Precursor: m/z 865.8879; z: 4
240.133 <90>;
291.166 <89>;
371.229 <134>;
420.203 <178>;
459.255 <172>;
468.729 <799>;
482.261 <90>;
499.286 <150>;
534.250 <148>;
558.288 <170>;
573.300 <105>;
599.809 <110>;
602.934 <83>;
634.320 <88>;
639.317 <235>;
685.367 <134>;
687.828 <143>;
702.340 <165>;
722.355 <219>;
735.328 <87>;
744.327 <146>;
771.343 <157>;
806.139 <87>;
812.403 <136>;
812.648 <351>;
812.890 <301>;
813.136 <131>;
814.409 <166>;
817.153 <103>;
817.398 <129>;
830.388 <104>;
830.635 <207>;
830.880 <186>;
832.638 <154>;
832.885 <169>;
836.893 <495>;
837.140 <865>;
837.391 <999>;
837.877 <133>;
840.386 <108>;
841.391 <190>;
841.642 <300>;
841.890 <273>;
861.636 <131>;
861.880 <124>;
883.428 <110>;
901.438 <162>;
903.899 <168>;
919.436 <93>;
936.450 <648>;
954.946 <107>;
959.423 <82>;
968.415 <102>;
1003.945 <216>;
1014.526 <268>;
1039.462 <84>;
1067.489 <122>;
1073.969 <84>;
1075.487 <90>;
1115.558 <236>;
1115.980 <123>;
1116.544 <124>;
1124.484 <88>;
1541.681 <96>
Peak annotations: 291.166 y3 | 459.255 y5 | 573.300 y6 | 702.340 y7 | 420.203 y8 2+ | 936.450 y9 | 468.729 y9 2+ | 1067.489 y10 | 534.250 y10 2+ | 639.317 y12 2+ | 1541.681 y14 | 771.343 y14 2+ | 903.899 y17 2+ | 602.934 y17 3+ | 968.415 y18 2+ | 1003.945 y19 2+ | 1039.462 y20 2+ | 371.229 b3 | 499.286 b4 | 685.367 b5 | 814.409 b6 | 901.438 b7 | 1014.526 b8 | 558.288 b9 2+ | 722.355 y14-H3PO4 2+ | 959.423 y18-H2O 2+ | 954.946 y19-H3PO4 2+ | 1073.969 y21-H3PO4 2+ | 1124.484 y22-H3PO4 2+ | 240.133 b2-H2O | 482.261 b4-NH3 | 883.428 b7-H2O | 599.809 b10-H2O 2+ | 841.391 parent-H3PO4 4+ | 861.636 parent-NH3 4+ | 841.642 parent-H3PO4 4+ isotope | 841.890 parent-H3PO4 4+ 2nd isotope | 861.880 parent-NH3 4+ isotope
Suggested sequence: KEIQWESLTTS(ph)AAEGAHPS(ph)PLMPHENPASGK
Reliability: tentative, 60%
Alternatives: KEIQWESLTT(ph)SAAEGAHPS(ph)PLMPHENPASGK - doubtful, 35%
The peaks do not settle the modification site.
Source protein: G-protein coupled receptor 143 (GPR143, P51810)

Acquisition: The sample comes from Homo sapiens. The peptides were measured on Q Exactive.